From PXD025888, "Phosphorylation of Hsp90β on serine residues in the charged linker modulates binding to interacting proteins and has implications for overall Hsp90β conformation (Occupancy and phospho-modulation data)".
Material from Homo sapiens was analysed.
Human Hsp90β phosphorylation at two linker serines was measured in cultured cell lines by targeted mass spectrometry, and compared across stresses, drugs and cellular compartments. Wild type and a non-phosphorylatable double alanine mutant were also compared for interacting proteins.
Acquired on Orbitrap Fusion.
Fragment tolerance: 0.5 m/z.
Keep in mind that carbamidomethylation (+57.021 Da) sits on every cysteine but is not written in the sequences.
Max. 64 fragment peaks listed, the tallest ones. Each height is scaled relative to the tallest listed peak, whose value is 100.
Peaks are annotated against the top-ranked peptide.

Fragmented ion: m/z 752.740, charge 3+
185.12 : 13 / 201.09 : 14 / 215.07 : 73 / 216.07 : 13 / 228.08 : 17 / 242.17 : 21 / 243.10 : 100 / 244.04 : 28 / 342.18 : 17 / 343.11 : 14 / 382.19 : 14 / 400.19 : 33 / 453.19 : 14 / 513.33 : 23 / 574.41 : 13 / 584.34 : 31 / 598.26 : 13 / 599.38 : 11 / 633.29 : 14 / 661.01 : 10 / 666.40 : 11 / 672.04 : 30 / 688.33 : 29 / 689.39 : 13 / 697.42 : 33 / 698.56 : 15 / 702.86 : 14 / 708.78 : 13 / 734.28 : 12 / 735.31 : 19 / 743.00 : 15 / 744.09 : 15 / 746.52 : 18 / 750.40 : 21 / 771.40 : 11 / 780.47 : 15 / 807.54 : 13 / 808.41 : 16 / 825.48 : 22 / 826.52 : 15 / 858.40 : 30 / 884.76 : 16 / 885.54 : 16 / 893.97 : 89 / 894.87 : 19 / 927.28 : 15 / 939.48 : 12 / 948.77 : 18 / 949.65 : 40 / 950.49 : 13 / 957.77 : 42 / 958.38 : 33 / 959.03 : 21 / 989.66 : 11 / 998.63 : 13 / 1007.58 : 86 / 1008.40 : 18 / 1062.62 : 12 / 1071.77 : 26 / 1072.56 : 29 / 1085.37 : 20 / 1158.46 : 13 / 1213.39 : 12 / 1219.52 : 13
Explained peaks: y2 242.17; y4 400.19; y5 513.33; y6 584.34; y7 697.42; y8 825.48; y13(2+) 750.40; y15(2+) 858.40; y16(2+) 893.97; y17(2+) 958.38; y18(2+) 1007.58; y18(3+) 672.04; b2 243.10; b3 342.18; b13(2+) 780.47; y4-18 382.19; b4-17 453.19; b13-18(2+) 771.40; a2 215.07; y8-17 or y14(2+) 808.41; y7 13C 698.56; y8 13C 826.52
Best candidate: LEVQATDR[+10.0083]EENK[+8.0142]QIALGTSK[+8.0142] 99%
Modifications: a heavy SILAC label on R8, a heavy SILAC label on K12 and a heavy SILAC label on K20 | Elemental formula: C75[13C]18H160N20[15N]8O35 | Bond coverage: 11 of 19 | From protein: DNA topoisomerase 1 (TOP1, P11387) | Taxon: Homo sapiens | Residues whose order the peaks leave open: L1-E2, T6-D7, R8-K12, G17-T18, S19-K20